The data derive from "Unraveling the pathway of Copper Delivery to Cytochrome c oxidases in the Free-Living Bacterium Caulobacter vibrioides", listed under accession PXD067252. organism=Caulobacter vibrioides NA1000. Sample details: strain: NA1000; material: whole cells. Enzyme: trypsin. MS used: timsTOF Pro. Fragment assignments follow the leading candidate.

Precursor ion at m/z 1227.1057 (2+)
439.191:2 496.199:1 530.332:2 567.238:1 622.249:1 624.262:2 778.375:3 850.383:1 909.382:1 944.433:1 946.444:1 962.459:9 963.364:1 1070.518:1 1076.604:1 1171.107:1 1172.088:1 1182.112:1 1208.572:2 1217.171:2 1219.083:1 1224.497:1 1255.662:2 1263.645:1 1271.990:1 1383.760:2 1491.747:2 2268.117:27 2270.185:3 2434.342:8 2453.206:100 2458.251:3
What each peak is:
y4	530.332
y13	1491.747
y21	2268.117
b6	624.262
b10	962.459
parent	2453.206
internal PDEGPA	567.238
Candidate: NAPPDEGPAIPFPFESAADLLER
Estimated probability: 60%
Runners-up: -